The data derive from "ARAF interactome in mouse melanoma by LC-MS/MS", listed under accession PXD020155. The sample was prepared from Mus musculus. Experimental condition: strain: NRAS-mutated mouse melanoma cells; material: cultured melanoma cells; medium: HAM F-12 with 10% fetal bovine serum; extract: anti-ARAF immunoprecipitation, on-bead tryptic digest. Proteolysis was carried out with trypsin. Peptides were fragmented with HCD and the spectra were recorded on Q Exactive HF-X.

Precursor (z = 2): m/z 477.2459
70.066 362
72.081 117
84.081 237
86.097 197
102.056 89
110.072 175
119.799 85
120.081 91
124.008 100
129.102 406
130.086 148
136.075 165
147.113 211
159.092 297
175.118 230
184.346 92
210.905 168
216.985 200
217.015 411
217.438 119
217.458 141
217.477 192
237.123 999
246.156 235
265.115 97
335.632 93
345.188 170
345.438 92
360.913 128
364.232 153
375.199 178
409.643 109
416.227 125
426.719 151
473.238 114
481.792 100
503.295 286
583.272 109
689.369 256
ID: TYWKEAR
Confidence in the match: 99%
Also possible: none
Modifications: none
Chemical formula: C44H64N12O12
Theoretical neutral mass: 952.4767 Da
Precursor error: +0.6 ppm
Matched intensity: 44%
Backbone bonds with an ion: 6 of 6
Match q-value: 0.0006
Protein: Protein PRRC2C (Prrc2c, Q3TLH4)
Position in protein: 1142-1148
Organism: Mus musculus
Stretches of unproven order: none
Peak identities: 175.118 [y1]; 246.156 [y2]; 375.199 [y3]; 503.295 [y4]; 689.369 [y5]; 345.188 [y5^2]; 426.719 [y6^2]; 265.115 [b2]; 237.123 [a2]; 84.081 [Imm-K-NH3]; 102.056 [Imm-E]; 136.075 [Imm-Y]; 159.092 [Imm-W]